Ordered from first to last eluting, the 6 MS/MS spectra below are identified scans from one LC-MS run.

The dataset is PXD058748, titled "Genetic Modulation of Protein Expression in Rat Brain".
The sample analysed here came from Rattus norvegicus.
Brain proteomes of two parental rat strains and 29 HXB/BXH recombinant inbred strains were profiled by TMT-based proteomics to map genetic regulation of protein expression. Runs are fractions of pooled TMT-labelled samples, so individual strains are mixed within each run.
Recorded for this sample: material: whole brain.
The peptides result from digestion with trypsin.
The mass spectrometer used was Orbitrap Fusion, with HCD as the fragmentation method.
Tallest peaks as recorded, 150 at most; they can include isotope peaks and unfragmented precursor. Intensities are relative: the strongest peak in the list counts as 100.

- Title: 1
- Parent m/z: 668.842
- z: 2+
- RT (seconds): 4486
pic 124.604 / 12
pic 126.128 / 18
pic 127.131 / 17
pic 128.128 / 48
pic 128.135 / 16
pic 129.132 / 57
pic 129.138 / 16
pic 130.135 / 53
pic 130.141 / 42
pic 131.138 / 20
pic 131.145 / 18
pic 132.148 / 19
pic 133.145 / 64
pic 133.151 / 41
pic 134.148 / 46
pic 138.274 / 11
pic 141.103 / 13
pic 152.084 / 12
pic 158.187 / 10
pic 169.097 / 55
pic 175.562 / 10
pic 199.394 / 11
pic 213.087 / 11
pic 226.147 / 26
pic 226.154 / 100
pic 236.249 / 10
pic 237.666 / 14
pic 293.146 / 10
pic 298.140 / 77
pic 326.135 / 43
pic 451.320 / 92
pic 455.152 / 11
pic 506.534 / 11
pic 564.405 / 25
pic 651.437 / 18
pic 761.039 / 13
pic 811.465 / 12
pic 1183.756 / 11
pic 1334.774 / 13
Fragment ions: y1 +K(tmtpro) (451.320), y2 +I (564.405), y3 +S (651.437), y4 +C(cam) (811.465), b3 +(ac)-ADP (326.135), a3 (298.140), internal PA-CO (141.103), internal PA (169.097), internal DP (213.087), reporter (126.128), reporter (127.131), reporter (128.128), reporter (128.135), reporter (129.132), reporter (129.138), reporter (130.135), reporter (130.141), reporter (131.138), reporter (131.145), reporter (132.148), reporter (133.145), reporter (133.151), reporter (134.148)
Rank 1: (ac)-ADPAEC(cam)SIK(tmtpro) (99%)
Intensity explained: 74%; Source protein: Kinesin heavy chain isoform 5C (Kif5c, P56536); Location: 2-10

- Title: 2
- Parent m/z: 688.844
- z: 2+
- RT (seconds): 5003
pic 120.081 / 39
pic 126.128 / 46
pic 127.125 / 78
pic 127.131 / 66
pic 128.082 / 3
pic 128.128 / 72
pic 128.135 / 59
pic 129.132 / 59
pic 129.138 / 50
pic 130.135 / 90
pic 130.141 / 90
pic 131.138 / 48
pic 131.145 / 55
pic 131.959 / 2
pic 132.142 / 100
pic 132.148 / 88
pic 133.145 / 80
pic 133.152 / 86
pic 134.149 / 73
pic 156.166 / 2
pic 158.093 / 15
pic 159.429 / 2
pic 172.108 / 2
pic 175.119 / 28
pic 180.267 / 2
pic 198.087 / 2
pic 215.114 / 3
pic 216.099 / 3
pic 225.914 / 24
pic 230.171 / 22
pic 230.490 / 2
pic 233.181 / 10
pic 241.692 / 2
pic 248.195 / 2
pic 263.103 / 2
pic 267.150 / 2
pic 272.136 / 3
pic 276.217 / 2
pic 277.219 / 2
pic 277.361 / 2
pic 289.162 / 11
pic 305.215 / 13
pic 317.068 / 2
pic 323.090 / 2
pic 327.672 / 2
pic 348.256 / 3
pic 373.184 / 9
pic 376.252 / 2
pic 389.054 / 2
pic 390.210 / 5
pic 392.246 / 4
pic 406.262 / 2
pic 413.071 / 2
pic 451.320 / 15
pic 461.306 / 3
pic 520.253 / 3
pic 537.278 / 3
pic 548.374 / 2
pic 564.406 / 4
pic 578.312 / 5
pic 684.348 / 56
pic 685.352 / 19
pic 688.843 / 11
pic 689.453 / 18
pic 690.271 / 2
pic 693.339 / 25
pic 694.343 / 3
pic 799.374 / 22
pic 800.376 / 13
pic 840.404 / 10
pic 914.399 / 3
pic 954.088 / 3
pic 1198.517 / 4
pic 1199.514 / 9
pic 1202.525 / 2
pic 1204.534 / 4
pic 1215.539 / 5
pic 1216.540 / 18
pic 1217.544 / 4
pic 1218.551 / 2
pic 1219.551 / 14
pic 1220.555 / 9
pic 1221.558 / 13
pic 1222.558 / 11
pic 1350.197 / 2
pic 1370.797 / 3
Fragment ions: y1 +R (175.119), y3 +GG (289.162), y4 +T (390.210), y5 +F (537.278), y6 +F (684.348), y7 +D (799.374), y8 +D (914.399), b1 +(tmtpro)-S (392.246), b3 +AD (578.312), b4 +D (693.339), b5 +F (840.404), y1-NH3 (158.093), y2-NH3 (215.114), y3-NH3 (272.136), y4-NH3 (373.184), y5-NH3 (520.253), p++ (688.843), internal TGG-H2O (198.087), internal TGG (216.099), internal DF (263.103), F immonium (120.081), whole tag (305.215), reporter (126.128), reporter (127.125), reporter (127.131), reporter (128.128), reporter (128.135), reporter (129.132), reporter (129.138), reporter (130.135), reporter (130.141), reporter (131.138), reporter (131.145), reporter (132.142), reporter (132.148), reporter (133.145), reporter (133.152), reporter (134.149), y6 iso1 (685.352), b4 iso1 (694.343), y7 iso1 (800.376)
Rank 1: (tmtpro)-SADDFFTGGR (99%)
Intensity explained: 85%

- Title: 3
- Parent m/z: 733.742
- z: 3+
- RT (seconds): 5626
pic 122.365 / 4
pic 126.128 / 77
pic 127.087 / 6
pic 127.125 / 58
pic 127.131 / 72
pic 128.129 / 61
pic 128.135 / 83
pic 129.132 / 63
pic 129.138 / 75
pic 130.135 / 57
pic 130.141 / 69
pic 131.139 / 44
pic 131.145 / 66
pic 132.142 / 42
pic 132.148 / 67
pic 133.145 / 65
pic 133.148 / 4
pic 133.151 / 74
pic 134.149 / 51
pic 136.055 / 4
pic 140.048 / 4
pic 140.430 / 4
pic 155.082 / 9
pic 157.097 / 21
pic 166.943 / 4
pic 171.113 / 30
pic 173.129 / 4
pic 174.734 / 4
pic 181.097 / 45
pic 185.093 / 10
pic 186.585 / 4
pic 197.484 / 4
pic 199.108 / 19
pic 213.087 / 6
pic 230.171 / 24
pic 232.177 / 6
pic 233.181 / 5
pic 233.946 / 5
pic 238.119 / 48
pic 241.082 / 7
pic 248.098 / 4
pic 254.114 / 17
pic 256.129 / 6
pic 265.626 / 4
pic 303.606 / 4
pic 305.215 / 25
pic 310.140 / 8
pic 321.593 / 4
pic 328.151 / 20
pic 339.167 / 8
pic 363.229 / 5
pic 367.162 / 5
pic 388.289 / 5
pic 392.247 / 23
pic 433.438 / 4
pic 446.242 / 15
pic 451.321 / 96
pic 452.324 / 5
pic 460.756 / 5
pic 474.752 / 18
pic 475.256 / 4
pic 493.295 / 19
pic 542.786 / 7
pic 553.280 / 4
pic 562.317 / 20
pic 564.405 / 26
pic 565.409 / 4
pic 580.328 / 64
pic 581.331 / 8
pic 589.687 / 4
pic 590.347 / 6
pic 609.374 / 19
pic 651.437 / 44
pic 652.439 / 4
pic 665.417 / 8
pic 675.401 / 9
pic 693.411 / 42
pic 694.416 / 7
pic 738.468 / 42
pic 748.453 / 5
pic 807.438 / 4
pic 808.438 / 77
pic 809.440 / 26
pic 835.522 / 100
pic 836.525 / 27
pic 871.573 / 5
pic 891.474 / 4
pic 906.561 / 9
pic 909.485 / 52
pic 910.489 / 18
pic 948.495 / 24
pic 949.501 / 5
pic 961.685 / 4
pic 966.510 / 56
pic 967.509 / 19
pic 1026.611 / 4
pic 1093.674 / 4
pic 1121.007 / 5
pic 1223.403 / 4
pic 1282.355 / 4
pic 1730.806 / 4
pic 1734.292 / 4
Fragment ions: y1 +K(tmtpro) (451.321), y2 +L (564.405), y3 +S (651.437), y4 +S (738.468), y5 +P (835.522), y6 +A (906.561), b1 +(tmtpro)-S (392.247), b2 +T (493.295), b3 +S (580.328), b4 +I (693.411), b5 +D (808.438), b6 +T (909.485), b7 +G (966.510), b3-H2O (562.317), b4-H2O (675.401), b6-H2O (891.474), b7-H2O (948.495), a4 (665.417), internal GP-CO (127.087), internal GP (155.082), internal PS-CO (157.097), internal PT-CO (171.113), internal PT-H2O (181.097), internal PS (185.093), internal PT (199.108), internal TGP-H2O (238.119), internal TGP (256.129), internal PTE-H2O (310.140), internal PTE (328.151), whole tag (305.215), reporter (126.128), reporter (127.125), reporter (127.131), reporter (128.129), reporter (128.135), reporter (129.132), reporter (129.138), reporter (130.135), reporter (130.141), reporter (131.139), reporter (131.145), reporter (132.142), reporter (132.148), reporter (133.145), reporter (133.148), reporter (133.151), reporter (134.149), y1 iso1 (452.324), y2 iso1 (565.409), b3 iso1 (581.331), y3 iso1 (652.439), b4 iso1 (694.416), b5 iso1 (809.440), y5 iso1 (836.525), b6 iso1 (910.489), b7-H2O iso1 (949.501), b7 iso1 (967.509)
Rank 1: (tmtpro)-STSIDTGPTEAPSSLK(tmtpro) (99%)
Intensity explained: 88%; Source protein: Intersectin-1 (Itsn1, Q9WVE9); Location: 968-983

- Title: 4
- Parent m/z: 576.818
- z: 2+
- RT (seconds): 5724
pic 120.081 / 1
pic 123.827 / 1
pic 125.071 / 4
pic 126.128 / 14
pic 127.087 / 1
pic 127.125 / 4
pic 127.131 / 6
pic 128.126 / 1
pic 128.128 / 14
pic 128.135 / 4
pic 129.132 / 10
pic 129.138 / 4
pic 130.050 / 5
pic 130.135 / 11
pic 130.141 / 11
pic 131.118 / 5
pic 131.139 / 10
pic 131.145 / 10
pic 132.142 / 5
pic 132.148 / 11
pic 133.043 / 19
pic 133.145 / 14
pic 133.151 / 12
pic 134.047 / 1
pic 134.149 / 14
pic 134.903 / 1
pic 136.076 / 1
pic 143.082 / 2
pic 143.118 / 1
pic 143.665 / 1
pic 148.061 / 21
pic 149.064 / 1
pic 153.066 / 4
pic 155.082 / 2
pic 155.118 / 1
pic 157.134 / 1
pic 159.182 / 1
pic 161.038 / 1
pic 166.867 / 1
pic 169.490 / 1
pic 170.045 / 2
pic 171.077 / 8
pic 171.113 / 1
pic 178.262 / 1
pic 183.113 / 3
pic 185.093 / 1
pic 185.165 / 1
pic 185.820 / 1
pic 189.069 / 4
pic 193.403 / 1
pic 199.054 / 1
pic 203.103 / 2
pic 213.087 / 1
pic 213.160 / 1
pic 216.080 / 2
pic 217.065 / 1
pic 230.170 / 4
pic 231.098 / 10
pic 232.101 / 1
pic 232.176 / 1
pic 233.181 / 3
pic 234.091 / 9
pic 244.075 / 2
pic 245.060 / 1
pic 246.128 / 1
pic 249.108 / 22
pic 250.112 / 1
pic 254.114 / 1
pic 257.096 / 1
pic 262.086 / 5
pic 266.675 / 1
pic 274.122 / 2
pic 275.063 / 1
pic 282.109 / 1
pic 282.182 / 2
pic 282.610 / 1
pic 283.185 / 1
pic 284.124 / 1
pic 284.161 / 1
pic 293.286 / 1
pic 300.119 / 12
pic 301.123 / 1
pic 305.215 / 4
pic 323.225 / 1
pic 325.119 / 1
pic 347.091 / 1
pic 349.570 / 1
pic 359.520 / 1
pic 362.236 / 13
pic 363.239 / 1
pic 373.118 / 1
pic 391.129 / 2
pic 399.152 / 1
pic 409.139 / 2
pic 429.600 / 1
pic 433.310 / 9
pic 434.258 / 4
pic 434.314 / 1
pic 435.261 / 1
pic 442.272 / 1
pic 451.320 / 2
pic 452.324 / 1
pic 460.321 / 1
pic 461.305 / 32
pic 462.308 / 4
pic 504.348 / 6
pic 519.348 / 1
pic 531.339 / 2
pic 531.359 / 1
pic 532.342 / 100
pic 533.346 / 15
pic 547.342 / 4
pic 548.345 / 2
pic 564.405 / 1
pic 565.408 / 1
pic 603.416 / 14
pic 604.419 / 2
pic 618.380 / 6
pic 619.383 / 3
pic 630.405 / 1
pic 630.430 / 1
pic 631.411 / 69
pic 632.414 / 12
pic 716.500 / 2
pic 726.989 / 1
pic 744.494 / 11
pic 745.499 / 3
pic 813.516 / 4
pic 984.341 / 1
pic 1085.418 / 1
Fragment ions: y1 +E (148.061), y2 +T (249.108), y3 +C(cam) (409.139), b1 +(tmtpro)-G (362.236), b2 +V (461.305), b3 +A (532.342), b4 +V (631.411), b5 +L (744.494), y1-H2O (130.050), y2-H2O (231.098), y3-H2O (391.129), a2 (433.310), a3 (504.348), a4 (603.416), a5 (716.500), internal VA-CO (143.118), internal VA (171.113), internal VL-CO (185.165), internal VL (213.160), internal C(cam)T-CO (234.091), internal C(cam)T-H2O (244.075), internal LC(cam)-CO (246.128), internal C(cam)T (262.086), internal LC(cam) (274.122), C(cam) immonium (133.043), whole tag (305.215), reporter (126.128), reporter (127.125), reporter (127.131), reporter (128.126), reporter (128.128), reporter (128.135), reporter (129.132), reporter (129.138), reporter (130.135), reporter (130.141), reporter (131.139), reporter (131.145), reporter (132.142), reporter (132.148), reporter (133.145), reporter (133.151), reporter (134.149), C(cam) immonium iso1 (134.047), y1 iso1 (149.064), y2-H2O iso1 (232.101), y2 iso1 (250.112), b1 iso1 (363.239), a2 iso1 (434.314), b2 iso1 (462.308), b3 iso1 (533.346), a4 iso1 (604.419), b4 iso1 (632.414), b5 iso1 (745.499)
Rank 1: (tmtpro)-GVAVLC(cam)TE (99%)
Intensity explained: 83%; Source protein: Cytoplasmic dynein 1 heavy chain 1 (Dync1h1, P38650); Location: 4637-4644

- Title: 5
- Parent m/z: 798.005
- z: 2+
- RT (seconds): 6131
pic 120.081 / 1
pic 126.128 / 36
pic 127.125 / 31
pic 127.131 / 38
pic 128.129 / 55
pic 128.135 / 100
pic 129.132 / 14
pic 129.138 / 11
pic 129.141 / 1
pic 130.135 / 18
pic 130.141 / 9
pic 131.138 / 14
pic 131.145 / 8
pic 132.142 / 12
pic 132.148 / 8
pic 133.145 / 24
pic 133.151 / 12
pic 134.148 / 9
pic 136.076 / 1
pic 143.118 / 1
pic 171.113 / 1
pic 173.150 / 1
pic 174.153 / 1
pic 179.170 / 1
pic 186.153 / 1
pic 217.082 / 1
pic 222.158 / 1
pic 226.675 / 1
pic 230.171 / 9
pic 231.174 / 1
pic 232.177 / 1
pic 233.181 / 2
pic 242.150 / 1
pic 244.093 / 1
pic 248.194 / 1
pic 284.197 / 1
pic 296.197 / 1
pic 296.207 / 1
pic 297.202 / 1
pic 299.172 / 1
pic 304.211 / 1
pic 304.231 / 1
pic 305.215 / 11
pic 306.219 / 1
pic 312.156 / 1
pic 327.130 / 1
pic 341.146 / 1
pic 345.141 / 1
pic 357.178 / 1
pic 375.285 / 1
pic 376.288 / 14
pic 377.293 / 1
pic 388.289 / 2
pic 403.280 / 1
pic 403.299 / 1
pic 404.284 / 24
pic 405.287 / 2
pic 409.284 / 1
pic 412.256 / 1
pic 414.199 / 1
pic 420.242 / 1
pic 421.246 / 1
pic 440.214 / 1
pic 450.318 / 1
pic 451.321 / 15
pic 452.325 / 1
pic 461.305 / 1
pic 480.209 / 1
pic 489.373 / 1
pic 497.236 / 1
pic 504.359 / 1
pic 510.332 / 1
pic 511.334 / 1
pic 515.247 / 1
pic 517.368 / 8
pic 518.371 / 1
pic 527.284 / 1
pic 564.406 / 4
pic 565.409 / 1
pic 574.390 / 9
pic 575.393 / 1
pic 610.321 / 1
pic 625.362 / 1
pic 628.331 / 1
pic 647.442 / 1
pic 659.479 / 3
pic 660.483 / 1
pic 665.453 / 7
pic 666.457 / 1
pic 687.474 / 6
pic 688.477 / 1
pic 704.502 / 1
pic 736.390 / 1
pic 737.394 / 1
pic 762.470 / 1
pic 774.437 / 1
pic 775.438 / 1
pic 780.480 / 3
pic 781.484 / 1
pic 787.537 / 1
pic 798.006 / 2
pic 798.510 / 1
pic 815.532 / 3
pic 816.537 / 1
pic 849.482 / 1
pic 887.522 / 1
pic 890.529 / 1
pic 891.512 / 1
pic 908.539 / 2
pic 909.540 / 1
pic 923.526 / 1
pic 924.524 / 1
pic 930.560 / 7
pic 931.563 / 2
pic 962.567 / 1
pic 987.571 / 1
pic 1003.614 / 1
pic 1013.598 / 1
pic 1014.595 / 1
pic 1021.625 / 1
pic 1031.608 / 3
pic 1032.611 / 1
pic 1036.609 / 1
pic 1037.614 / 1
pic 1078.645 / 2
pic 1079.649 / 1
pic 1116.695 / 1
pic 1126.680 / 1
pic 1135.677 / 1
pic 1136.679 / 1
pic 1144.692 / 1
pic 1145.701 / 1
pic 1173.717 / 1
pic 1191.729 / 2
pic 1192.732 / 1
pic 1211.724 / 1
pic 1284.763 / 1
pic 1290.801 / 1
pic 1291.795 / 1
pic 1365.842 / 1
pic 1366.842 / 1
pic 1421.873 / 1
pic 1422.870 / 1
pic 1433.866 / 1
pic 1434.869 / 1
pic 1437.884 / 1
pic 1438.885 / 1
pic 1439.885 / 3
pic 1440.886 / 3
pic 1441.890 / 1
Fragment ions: y1 +K(tmtpro) (451.321), y2 +I (564.406), y3 +T (665.453), y4 +D (780.480), y5 +Q (908.539), y6 +L (1021.625), y7 +G (1078.645), y8 +L (1191.729), b1 +(tmtpro)-V (404.284), b2 +L (517.368), b3 +G (574.390), b4 +L (687.474), b5 +Q (815.532), b6 +D (930.560), b7 +T (1031.608), b8 +I (1144.692), y3-H2O (647.442), y4-H2O (762.470), y5-H2O (890.529), y5-NH3 (891.512), y6-H2O (1003.614), y8-H2O (1173.717), b7-H2O (1013.598), b8-H2O (1126.680), a1 (376.288), a2 (489.373), a4 (659.479), a5 (787.537), a8 (1116.695), p++ (798.006), internal LG-CO (143.118), internal LG (171.113), internal DT (217.082), internal LQ (242.150), internal QD (244.093), internal LGL (284.197), internal GLQ (299.172), internal QDT-H2O (327.130), internal QDT (345.141), internal LQD (357.178), internal LGLQ (412.256), internal GLQD (414.199), whole tag (305.215), reporter (126.128), reporter (127.125), reporter (127.131), reporter (128.129), reporter (128.135), reporter (129.132), reporter (129.138), reporter (129.141), reporter (130.135), reporter (130.141), reporter (131.138), reporter (131.145), reporter (132.142), reporter (132.148), reporter (133.145), reporter (133.151), reporter (134.148), whole tag iso1 (306.219), a1 iso1 (377.293), b1 iso1 (405.287), y1 iso1 (452.325), b2 iso1 (518.371), y2 iso1 (565.409), b3 iso1 (575.393), a4 iso1 (660.483), y3 iso1 (666.457), b4 iso1 (688.477), y4 iso1 (781.484), p++ iso1 (798.510), b5 iso1 (816.537), y5 iso1 (909.540), b6 iso1 (931.563), b7-H2O iso1 (1014.595), b7 iso1 (1032.611), y7 iso1 (1079.649), b8 iso1 (1145.701), y8 iso1 (1192.732)
Rank 1: (tmtpro)-VLGLQDTIK(tmtpro) (99%)
Intensity explained: 91%; Source protein: Paralemmin-1 (Palm, Q920Q0); Location: 316-324

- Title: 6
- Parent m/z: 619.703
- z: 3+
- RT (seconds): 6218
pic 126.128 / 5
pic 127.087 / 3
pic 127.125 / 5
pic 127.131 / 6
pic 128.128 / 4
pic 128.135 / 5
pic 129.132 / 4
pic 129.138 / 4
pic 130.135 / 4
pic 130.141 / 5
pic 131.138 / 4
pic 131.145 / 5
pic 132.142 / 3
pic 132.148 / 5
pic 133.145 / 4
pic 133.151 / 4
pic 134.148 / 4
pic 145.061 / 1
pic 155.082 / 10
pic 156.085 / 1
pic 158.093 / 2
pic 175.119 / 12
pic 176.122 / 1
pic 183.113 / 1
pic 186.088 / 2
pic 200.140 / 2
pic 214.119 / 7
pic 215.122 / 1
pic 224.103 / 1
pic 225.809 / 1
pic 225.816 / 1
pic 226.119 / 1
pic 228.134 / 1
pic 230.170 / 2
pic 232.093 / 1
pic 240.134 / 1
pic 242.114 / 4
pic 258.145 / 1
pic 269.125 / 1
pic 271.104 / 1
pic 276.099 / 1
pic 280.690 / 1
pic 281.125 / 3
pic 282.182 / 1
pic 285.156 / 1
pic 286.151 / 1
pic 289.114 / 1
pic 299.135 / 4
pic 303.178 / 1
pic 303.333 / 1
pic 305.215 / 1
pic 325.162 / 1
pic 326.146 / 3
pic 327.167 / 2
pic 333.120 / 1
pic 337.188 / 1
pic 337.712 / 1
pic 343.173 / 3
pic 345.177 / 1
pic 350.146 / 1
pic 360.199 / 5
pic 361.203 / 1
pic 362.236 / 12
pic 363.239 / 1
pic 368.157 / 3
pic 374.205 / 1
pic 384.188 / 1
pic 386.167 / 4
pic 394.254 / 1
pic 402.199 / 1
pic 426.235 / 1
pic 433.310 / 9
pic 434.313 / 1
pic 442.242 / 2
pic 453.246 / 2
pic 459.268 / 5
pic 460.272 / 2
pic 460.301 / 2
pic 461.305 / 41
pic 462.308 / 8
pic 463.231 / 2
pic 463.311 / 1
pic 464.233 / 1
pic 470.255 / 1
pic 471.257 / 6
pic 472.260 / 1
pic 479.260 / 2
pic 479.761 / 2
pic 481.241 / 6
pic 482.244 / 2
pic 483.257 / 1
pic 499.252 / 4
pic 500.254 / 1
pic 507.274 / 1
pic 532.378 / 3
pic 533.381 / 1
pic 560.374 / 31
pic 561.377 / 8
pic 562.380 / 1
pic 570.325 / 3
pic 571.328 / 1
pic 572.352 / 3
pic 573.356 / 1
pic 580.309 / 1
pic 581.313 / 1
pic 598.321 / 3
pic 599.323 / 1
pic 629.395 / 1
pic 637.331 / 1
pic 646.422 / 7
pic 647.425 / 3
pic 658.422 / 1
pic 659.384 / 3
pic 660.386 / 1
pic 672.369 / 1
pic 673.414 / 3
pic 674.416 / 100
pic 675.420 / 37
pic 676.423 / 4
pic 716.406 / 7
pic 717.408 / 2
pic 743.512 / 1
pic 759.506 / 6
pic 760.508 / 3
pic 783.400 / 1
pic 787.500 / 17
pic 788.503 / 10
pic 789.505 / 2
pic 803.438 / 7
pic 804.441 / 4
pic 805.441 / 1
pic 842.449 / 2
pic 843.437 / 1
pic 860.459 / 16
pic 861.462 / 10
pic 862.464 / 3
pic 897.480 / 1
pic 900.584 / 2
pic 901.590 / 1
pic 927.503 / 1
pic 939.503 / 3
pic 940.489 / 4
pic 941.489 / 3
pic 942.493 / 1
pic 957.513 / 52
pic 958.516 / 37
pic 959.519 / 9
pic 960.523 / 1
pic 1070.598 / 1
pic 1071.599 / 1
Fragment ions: y1 +R (175.119), y2 +Q (303.178), y3 +G (360.199), y4 +V (459.268), y5 +L (572.352), y6 +S (659.384), y7 +G (716.406), y8 +S (803.438), y9 +G (860.459), y10 +P (957.513), y10++ (479.260), y11 +L (1070.598), b1 +(tmtpro)-G (362.236), b2 +V (461.305), b3 +V (560.374), b4 +N (674.416), b5 +I (787.500), b6 +L (900.584), y1-NH3 (158.093), y2-NH3 (286.151), y3-NH3 (343.173), y4-NH3 (442.242), y9-H2O (842.449), y9-NH3 (843.437), y10-H2O (939.503), y10-NH3 (940.489), y10-H2O++ (470.255), a2 (433.310), a3 (532.378), a4 (646.422), a5 (759.506), internal PG-CO (127.087), internal GS (145.061), internal PG (155.082), internal GQ (186.088), internal NI-CO (200.140), internal VN (214.119), internal PGS-H2O (224.103), internal NI (228.134), internal SGS (232.093), internal GSL-H2O (240.134), internal PGS (242.114), internal GSL (258.145), internal VGQ (285.156), internal GSGS (289.114), internal PGSG (299.135), internal SGSL (345.177), internal PGSGS (386.167), internal PGSGSL (499.252), whole tag (305.215), reporter (126.128), reporter (127.125), reporter (127.131), reporter (128.128), reporter (128.135), reporter (129.132), reporter (129.138), reporter (130.135), reporter (130.141), reporter (131.138), reporter (131.145), reporter (132.142), reporter (132.148), reporter (133.145), reporter (133.151), reporter (134.148), internal PG iso1 (156.085), y1 iso1 (176.122), internal VN iso1 (215.122), y3 iso1 (361.203), b1 iso1 (363.239), a2 iso1 (434.313), y4 iso1 (460.272), b2 iso1 (462.308), b2 iso2 (463.311), internal PGSGSL iso1 (500.254), a3 iso1 (533.381), b3 iso1 (561.377), b3 iso2 (562.380), y5 iso1 (573.356), a4 iso1 (647.425), y6 iso1 (660.386), b4 iso1 (675.420), b4 iso2 (676.423), y7 iso1 (717.408), a5 iso1 (760.508), b5 iso1 (788.503), b5 iso2 (789.505), y8 iso1 (804.441), y8 iso2 (805.441), y9 iso1 (861.462), y9 iso2 (862.464), b6 iso1 (901.590), y10-NH3 iso1 (941.489), y10-NH3 iso2 (942.493), y10 iso1 (958.516), y10 iso2 (959.519), y10 iso3 (960.523), y11 iso1 (1071.599)
Rank 1: (tmtpro)-GVVNILPGSGSLVGQR (99%)
Intensity explained: 90%